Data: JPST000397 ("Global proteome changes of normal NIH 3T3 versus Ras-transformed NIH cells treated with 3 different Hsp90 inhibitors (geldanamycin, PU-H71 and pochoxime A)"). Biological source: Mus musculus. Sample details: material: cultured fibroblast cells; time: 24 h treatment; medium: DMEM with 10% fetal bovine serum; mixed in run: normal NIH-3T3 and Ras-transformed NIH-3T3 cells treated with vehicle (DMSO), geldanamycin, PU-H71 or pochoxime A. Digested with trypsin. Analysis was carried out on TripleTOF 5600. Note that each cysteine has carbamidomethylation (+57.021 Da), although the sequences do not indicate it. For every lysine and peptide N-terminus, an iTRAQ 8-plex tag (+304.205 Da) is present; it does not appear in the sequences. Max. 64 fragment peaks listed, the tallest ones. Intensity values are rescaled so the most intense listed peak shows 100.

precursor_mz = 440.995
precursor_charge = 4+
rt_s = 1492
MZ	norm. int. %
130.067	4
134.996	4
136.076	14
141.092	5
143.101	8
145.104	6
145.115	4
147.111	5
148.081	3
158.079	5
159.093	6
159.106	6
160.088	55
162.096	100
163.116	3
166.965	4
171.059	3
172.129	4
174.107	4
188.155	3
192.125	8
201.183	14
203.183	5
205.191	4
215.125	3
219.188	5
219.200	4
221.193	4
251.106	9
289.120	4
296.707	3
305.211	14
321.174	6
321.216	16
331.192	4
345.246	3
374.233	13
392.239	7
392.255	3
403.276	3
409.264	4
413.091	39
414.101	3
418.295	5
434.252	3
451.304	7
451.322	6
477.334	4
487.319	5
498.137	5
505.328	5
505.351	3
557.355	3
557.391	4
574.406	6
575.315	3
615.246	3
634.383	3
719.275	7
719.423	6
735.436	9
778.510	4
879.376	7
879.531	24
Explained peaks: 451.322 = y1 +K, 392.239 = b1 +S, 505.328 = b2 +L, 719.423 = b4 +VD, 487.319 = b2-H2O, 477.334 = a2, 136.076 = imm(Y), 305.211 = whole tag
Proposed peptide: SLVDYENANK
Confidence: 0.90
Other contenders: none found
Chemical formula: C63[13C]14H125N19[15N]2O25 | Calculated monoisotopic mass: 1759.9566 Da | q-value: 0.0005 | Source protein: Sorting nexin-6 (Snx6, Q6P8X1) | Location: 316-325 | Protein's organism: Mus musculus | Measured neutral mass: 1759.951 Da